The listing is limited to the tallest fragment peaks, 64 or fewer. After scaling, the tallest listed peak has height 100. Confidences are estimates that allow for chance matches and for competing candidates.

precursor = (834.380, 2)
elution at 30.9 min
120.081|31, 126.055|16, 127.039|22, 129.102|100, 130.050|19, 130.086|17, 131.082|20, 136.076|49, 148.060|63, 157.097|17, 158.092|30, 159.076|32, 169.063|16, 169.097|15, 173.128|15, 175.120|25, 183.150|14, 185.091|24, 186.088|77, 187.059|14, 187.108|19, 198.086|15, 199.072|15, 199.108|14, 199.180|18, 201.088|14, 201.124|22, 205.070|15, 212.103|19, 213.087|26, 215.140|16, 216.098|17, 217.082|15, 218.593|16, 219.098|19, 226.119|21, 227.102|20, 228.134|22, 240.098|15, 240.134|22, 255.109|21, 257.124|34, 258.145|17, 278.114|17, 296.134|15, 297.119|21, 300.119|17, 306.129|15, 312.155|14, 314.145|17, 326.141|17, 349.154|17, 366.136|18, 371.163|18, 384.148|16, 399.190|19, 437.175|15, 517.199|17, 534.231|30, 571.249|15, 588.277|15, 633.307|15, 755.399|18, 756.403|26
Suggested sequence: NAANYVSETVQGQSAE
P(correct): 99%
Not ruled out: none
Modifications: none; Elemental formula: C68H106N20O29; Matched intensity: 33%; Measured neutral mass: 1666.745 Da; Cleavage: one end was not made by the enzyme
Annotated peaks: {"148.06": "y1", "219.10": "y2", "306.13": "y3", "186.09": "b2", "257.12": "b3", "371.16": "b4", "534.23": "b5", "633.31": "b6", "130.05": "y1-H2O", "201.09": "y2-H2O", "169.06": "b2-NH3", "240.10": "b3-NH3", "517.20": "b5-NH3", "158.09": "a2", "314.15": "QGQ internal", "349.15": "ANY internal", "136.08": "imm Y"}

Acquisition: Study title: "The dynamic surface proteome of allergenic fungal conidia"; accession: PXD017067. The study profiles surface-exposed and secreted proteins of allergenic fungal conidia by trypsin shaving, comparing the Aspergillus fumigatus surface proteome across growth temperatures and germination stages, and extends the comparison to Alternaria alternata, Penicillium rubens and Cladosporium herbarum. Experimental condition: organism: Alternaria alternata; material: resting conidia. Proteins were subjected to digestion with trypsin. Acquisition instrument: Q Exactive.